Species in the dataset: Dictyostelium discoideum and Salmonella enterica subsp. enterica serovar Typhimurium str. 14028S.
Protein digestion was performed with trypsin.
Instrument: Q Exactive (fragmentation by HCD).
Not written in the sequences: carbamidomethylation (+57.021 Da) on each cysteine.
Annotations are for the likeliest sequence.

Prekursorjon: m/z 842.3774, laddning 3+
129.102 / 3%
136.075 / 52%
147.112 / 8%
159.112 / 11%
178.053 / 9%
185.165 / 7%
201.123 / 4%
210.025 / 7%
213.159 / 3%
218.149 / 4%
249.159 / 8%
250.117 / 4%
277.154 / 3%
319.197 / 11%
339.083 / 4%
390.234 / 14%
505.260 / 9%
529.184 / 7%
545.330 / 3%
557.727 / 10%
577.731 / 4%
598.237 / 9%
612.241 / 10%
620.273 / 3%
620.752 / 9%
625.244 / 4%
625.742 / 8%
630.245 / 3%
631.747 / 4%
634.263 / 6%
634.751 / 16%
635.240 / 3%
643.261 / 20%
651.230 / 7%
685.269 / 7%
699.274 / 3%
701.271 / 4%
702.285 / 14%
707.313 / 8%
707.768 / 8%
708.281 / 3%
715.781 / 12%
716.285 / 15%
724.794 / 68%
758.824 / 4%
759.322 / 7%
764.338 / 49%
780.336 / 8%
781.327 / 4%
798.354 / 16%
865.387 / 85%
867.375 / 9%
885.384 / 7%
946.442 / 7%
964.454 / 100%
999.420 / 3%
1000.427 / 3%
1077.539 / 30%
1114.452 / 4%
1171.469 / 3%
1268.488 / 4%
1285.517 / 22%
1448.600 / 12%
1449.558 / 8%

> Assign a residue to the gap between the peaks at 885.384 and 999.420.
Delta = 114.036; match: asparagine (N) (residue mass 114.043).

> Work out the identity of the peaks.
147.112	y1 +K
218.149	y2 +A
319.197	y3 +T
390.234	y4 +A
505.260	y5 +D
707.313	y7 +SD
764.338	y8 +G
865.387	y9 +T
964.454	y10 +V
1077.539	y11 +I
598.237	b5
685.269	b6 +S
798.354	b7 +L
885.384	b8 +S
999.420	b9 +N
1114.452	b10 +D
557.727	b10 2+
1171.469	b11 +G
1285.517	b12 +N
643.261	b12 2+
724.794	b13 2+ +Y
129.102	y1-H2O
201.123	y2-NH3
946.442	y10-H2O
780.336	b7-H2O
867.375	b8-H2O
577.731	b11-NH3 2+
1268.488	b12-NH3
634.263	b12-H2O 2+
634.751	b12-NH3 2+
715.781	b13-H2O 2+
716.285	b13-NH3 2+
159.112	a2
185.165	int(IV-CO)
213.159	int(IV)
249.159	int(YI-CO)
277.154	int(YI)
136.075	imm. Y
1000.427	b9 iso1

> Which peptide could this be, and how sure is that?
SVNHCSLSNDGNYIVTGSDDATAK
Chance of being right: 0.99

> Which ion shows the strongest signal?
Peak at m/z 964.454, assigned y10: the last 10 residues (VTGSDDATAK), charge 1+.

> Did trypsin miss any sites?
No missed sites.

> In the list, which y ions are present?
y1, y2, y3, y4, y5, y7, y8, y9, y10 and y11.